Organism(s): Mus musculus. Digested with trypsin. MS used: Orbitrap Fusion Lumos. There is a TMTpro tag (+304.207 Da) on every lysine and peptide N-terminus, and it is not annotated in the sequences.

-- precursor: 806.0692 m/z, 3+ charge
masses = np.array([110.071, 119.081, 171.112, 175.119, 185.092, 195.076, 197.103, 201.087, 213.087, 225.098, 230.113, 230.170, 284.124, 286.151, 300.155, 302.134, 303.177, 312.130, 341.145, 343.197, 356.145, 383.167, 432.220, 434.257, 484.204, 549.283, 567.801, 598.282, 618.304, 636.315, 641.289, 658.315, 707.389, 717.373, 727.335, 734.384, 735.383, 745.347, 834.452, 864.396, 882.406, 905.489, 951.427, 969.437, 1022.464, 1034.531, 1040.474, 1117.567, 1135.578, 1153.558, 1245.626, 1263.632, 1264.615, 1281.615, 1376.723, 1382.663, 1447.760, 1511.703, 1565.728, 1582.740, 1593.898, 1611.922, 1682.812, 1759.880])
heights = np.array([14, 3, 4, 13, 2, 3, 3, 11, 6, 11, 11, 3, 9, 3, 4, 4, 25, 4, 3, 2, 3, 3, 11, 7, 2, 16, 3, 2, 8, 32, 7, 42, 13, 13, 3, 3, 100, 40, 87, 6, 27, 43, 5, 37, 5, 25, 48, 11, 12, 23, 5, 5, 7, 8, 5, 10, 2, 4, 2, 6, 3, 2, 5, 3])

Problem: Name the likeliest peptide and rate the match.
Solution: EDSVVAETQLASHSPEEQR
Reliability: high

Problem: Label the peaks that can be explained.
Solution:
immonium H 110.071
internal-VA 171.112
y1+ 175.119
internal-SP 185.092
internal-SH-CO 197.103
internal-AE 201.087
internal-SH 225.098
internal-TQ 230.113
internal-DSV-H2O 284.124
y2-NH3+ 286.151
internal-VAE 300.155
internal-DSV 302.134
y2+ 303.177
internal-SHS 312.130
internal-TQL 343.197
internal-PEE 356.145
internal-ASHS 383.167
y3+ 432.220
b1+ 434.257
internal-PEEQ 484.204
b2+ 549.283
b3-H2O+ 618.304
b3+ 636.315
y5-NH3+ 641.289
y5+ 658.315
a4+ 707.389
b4-H2O+ 717.373
y6-H2O+ 727.335
b4+ 735.383
y6+ 745.347
b5+ 834.452
y7-H2O+ 864.396
y7+ 882.406
b6+ 905.489
y8-H2O+ 951.427
y8+ 969.437
y9-H2O+ 1022.464
b7+ 1034.531
y9+ 1040.474
b8-H2O+ 1117.567
b8+ 1135.578
y10+ 1153.558
b9-H2O+ 1245.626
b9+ 1263.632
y11+ 1281.615
b10+ 1376.723
y12+ 1382.663
b11+ 1447.760
y13+ 1511.703
y14-NH3+ 1565.728
y14+ 1582.740

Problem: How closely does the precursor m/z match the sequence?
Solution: The calculated value is m/z 806.0686, and the resulting error is +0.8 ppm.